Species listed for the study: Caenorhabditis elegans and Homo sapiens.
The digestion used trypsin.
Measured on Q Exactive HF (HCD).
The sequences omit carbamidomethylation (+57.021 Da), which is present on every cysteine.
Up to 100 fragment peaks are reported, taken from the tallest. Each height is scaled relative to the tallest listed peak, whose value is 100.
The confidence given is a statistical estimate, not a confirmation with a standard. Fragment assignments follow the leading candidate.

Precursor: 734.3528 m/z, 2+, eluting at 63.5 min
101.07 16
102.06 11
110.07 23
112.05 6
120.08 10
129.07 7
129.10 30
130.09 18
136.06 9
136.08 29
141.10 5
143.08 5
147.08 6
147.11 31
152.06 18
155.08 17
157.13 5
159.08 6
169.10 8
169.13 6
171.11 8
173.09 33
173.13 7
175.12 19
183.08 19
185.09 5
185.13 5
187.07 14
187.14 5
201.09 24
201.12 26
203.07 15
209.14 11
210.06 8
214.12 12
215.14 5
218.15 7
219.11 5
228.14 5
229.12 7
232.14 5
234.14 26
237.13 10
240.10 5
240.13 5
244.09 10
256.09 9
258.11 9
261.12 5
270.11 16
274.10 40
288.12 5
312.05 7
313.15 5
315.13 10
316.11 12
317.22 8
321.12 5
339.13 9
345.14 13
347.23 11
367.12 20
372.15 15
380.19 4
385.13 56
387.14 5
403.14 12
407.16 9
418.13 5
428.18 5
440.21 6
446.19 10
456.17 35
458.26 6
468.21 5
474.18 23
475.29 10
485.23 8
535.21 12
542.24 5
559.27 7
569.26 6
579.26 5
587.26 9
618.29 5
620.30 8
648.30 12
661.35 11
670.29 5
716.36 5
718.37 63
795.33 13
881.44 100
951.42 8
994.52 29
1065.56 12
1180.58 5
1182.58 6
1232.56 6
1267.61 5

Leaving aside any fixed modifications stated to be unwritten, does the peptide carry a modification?
Nope.

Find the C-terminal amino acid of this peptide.
K = lysine.

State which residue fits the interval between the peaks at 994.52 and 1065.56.
The step is 71.04; alanine (A) has residue mass 71.04 and matches it.

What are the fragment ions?
y8+ at 881.44 | y7+ at 718.37 | b4-H2O+ at 385.13 | int ASD at 274.10 | b5-H2O+ at 456.17 | a2+ at 173.09 | y1+ at 147.11 | y1-H2O+ at 129.10 | imm Y at 136.08 | y9+ at 994.52 | int IS at 201.12 | y2+ at 234.14 | b2+ at 201.09 | b5+ at 474.18 | b2-H2O+ at 183.08 | y1-NH3+ at 130.09 | imm Q at 101.07 | b3-H2O+ at 270.11 | int SD at 203.07 | int GGEQ at 372.15 | int DA at 187.07 | int ASDA at 345.14 | y10+ at 1065.56 | b4+ at 403.14 | a1+ at 102.06 | y3+ at 347.23 | y6+ at 661.35 | int GGE at 244.09 | int GEQ at 315.13 | y4+ at 475.29 | b6+ at 587.26 | int YGGE at 407.16 | int ASD-H2O at 256.09 | int EQ at 258.11 | a6+ at 559.27 | int IS-CO at 173.13 | int AS at 159.08 | b6-H2O+ at 569.26 | y4-NH3+ at 458.26 | y12+ at 1267.61 | b3+ at 288.12 | int AI at 185.13 | y11+ at 1180.58 | int EQ-H2O at 240.10 | int AI-CO at 157.13

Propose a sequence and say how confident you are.
EASDAIYGGEQISK
P(correct): 99%
Other candidates: none